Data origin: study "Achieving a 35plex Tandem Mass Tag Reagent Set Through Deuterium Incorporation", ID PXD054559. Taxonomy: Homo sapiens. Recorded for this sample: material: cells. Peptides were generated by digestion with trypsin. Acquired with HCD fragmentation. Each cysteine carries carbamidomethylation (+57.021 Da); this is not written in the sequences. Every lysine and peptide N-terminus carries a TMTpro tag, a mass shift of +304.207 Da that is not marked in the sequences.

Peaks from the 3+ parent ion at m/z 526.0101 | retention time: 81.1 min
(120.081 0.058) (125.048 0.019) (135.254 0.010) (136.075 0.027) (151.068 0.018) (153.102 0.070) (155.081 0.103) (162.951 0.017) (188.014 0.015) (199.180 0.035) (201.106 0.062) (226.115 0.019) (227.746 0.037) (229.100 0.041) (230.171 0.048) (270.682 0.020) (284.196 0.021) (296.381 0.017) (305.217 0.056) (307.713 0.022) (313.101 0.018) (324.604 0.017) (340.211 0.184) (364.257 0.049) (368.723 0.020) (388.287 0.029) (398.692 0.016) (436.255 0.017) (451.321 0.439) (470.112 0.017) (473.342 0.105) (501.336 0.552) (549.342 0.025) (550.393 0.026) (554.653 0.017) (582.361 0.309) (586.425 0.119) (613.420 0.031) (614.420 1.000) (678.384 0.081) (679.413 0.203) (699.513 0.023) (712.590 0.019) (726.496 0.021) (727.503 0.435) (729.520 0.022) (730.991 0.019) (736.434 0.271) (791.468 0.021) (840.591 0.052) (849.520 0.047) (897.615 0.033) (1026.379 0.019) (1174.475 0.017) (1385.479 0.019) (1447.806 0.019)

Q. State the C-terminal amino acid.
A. That is lysine (K).

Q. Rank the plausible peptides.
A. PVIILGPMK
Confidence: 0.99

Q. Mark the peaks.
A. 614.42 = b(3), 501.34 = b(2), 451.32 = y(1), 727.50 = b(4), 582.36 = y(2), 736.43 = y(4), 679.41 = y(3), 340.21 = y(3)²⁺, 586.43 = a(3), 473.34 = a(2), 155.08 = int(GP), 201.11 = int(PM-CO), 305.22 = intact tag, 840.59 = b(5), 849.52 = y(5), 229.10 = int(PM), 897.62 = b(6), 699.51 = a(4), 284.20 = int(ILG), 368.72 = y(4)²⁺